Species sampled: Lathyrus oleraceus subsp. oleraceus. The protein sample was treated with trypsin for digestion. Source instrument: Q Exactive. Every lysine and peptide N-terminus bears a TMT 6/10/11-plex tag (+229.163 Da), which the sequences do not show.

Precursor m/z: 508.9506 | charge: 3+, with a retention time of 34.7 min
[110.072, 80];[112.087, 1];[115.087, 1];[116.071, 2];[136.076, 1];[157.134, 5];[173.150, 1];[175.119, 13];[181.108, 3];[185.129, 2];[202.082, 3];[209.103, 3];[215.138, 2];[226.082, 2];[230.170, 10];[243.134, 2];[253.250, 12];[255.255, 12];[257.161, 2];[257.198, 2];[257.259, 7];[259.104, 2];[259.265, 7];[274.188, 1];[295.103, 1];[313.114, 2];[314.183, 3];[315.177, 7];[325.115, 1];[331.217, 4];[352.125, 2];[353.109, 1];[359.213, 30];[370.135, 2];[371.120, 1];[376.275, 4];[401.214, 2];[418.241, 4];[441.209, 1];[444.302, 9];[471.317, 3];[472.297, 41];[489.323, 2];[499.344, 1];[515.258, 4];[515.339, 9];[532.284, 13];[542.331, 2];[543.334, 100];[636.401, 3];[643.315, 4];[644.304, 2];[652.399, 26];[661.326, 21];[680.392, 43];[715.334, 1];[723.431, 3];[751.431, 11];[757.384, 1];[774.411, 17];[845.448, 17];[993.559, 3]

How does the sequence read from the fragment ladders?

From precursor m/z 508.9506 and charge 3+, the neutral mass comes to 1523.830 Da.

y ions: C-terminus first, starting mass water plus a proton (19.018):
y1 175.119: +156.101 = R
y2 274.188: +99.069 = V
y4 418.241: +144.053 = perhaps G + S (order unknown)
y5 532.284: +114.043 = N
y6 661.326: +129.042 = E
y7 774.411: +113.085 = L/I
y8 845.448: +71.037 = A
The gap from the last y ion to the whole peptide (MH+) is 679.39, which corresponds to a gap, not read here

Start at 1.007 (a proton) and follow the b series from the N-terminus:
b1 359.213: +358.206 = E with the terminal +229.16
b2 472.297: +113.084 = L/I
b3 543.334: +71.037 = A
b4 680.392: +137.058 = H
b5 751.431: +71.039 = A
b7 993.559: +242.128 = perhaps E + L/I (order unknown)

These steps get as far as ELAHALEN<144.053>VR, leaving the gaps open. Any L could be I.

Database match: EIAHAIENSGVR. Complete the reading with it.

144.053 Da is SG, whose residues add up to 144.053.
Total: 1523.826 Da calculated, 1523.830 Da from the precursor.

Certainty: 99%
Fragment ions: 110.072 (imm(H)), 112.087 (imm(R-NH3)), 157.134 (int IA-CO), 175.119 (y1), 181.108 (int AH-CO), 185.129 (int IA), 202.082 (int NS), 209.103 (int AH), 215.138 (int IE-CO), 230.170 (cleaved tag), 243.134 (int IE), 257.161 (y2-NH3), 259.104 (int NSG), 274.188 (y2), 314.183 (y3-NH3), 331.217 (a1), 359.213 (b1), 401.214 (y4-NH3), 418.241 (y4), 444.302 (a2), 472.297 (b2), 515.258 (y5-NH3), 515.339 (a3), 532.284 (y5), 543.334 (b3), 643.315 (y6-H2O), 644.304 (y6-NH3), 652.399 (a4), 661.326 (y6), 680.392 (b4), 723.431 (a5), 751.431 (b5), 757.384 (y7-NH3), 774.411 (y7), 845.448 (y8), 993.559 (b7)